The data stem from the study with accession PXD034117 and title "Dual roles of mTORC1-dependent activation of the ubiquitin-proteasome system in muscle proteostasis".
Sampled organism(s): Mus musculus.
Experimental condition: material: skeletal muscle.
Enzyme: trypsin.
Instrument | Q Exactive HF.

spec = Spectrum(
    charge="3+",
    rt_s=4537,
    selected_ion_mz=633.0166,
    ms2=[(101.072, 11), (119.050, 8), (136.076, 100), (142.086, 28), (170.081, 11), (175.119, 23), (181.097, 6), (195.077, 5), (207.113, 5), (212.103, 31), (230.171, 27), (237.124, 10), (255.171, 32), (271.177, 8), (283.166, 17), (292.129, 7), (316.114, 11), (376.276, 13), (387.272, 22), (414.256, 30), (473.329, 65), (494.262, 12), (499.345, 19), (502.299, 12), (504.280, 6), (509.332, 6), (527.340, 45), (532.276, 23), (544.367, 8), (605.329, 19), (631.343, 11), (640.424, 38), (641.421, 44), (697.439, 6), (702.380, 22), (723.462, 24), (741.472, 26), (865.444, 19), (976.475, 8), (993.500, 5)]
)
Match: (+229.16)-PSILTYQYAEDVIR
P(correct): 0.99
Not ruled out: none in contention
Modified residues: a TMT 6/10/11-plex tag on the N-terminus; Formula: C84[13C]4H138N19[15N]O26; Calculated mass: 1896.0196 Da; Cleavages seen: 11 of 13; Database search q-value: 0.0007
Matched peaks:
- 101.072: Q immonium
- 136.076: Y immonium
- 175.119: y1+
- 230.171: intact tag
- 271.177: y2-NH3+
- 292.129: int. YQ
- 316.114: int. AED
- 387.272: y3+
- 414.256: b2+
- 499.345: a3+
- 502.299: y4+
- 509.332: b3-H2O+
- 527.340: b3+
- 631.343: y5+
- 640.424: b4+
- 702.380: y6+
- 723.462: b5-H2O+
- 741.472: b5+
- 865.444: y7+
- 976.475: y8-NH3+
- 993.500: y8+